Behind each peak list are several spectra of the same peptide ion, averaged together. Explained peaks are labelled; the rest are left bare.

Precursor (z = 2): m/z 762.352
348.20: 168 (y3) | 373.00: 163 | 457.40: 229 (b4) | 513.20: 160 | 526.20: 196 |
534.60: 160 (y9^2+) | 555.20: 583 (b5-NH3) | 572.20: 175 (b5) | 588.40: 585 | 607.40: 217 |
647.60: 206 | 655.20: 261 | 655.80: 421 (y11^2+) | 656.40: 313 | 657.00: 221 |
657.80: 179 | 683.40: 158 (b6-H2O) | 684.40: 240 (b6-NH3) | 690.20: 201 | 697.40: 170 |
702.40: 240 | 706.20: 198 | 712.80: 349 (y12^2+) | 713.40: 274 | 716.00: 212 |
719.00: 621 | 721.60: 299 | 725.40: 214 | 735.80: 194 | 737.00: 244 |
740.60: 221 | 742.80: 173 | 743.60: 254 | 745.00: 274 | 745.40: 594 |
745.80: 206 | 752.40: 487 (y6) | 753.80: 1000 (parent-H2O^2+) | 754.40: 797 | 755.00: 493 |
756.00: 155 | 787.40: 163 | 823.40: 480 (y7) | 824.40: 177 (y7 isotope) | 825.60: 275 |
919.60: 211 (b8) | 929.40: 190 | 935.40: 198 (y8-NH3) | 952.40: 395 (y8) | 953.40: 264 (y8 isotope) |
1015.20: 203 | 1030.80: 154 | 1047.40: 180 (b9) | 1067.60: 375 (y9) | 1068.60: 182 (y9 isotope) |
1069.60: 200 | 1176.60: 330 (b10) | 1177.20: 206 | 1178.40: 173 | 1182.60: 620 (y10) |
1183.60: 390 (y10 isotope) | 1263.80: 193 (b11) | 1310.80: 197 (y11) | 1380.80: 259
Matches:
#1 VNKDDEAFQESNK: 0.99
Modifications: none
Calculated monoisotopic mass: 1522.6900 Da
Explained intensity: 44%
Backbone bonds with an ion: 11 of 12
Order taken from the database: N12-K13

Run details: Material from Danio rerio was analysed. The fragmentation method was CID. MS2 resolution: low (0.5 m/z tolerance).